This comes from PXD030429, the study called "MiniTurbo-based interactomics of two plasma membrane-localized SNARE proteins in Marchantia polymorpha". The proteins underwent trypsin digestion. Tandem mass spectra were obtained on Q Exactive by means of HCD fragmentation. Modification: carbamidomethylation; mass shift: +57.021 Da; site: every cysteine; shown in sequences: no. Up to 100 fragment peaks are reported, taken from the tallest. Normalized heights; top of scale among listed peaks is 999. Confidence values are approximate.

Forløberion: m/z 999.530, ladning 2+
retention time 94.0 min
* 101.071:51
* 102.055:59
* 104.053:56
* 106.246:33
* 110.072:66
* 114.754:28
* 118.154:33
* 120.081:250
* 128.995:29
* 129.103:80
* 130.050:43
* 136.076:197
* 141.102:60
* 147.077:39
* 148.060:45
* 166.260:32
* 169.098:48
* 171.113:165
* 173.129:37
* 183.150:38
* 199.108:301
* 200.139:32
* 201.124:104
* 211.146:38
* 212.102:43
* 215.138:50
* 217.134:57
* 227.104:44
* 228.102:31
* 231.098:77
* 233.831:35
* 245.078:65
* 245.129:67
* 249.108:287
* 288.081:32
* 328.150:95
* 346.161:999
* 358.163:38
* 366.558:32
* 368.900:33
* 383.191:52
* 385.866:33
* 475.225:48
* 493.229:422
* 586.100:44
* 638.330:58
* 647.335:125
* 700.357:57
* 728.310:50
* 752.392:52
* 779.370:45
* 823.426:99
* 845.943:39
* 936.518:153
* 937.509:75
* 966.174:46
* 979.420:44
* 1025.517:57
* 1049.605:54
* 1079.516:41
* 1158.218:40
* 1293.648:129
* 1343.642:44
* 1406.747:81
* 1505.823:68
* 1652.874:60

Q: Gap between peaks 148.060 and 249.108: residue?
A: With a residue mass of 101.048, threonine (T) matches the gap of 101.048.

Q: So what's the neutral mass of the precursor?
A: The calculation (m/z − 1.00728) × 2 returns 1997.045 Da.

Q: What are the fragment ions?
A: 148.060 is y1 +E | 249.108 is y2 +T | 346.161 is y3 +P | 493.229 is y4 +F | 215.138 is b2 +TL | 752.392 is b7 | 823.426 is b8 +A | 936.518 is b9 +I | 1049.605 is b10 +L | 1293.648 is b12 +ED | 647.335 is b12^2 | 1406.747 is b13 +L | 1505.823 is b14 +V | 1652.874 is b15 +F | 130.050 is y1-H2O | 231.098 is y2-H2O | 328.150 is y3-H2O | 475.225 is y4-H2O | 638.330 is b12-H2O^2 | 171.113 is int AV | 199.108 is int PT | 217.134 is int FP-CO | 245.078 is int ED | 245.129 is int FP | 358.163 is int LED | 102.055 is imm(E) | 110.072 is imm(H) | 120.081 is imm(F)

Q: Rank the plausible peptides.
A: {"TLTAVHEAILEDLVFPTE": 0.99}

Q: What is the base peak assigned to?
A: mz=346.161; ion=y3; description=the last 3 residues (PTE), charge 1+

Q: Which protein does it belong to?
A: 40S ribosomal protein S7 (AXG93_1175s1600, A0A176VMJ0), residues 643 to 660 (other genes whose proteins hold it: 1).

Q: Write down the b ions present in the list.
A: b2, b7, b8, b9, b10, b12, b13, b14 and b15.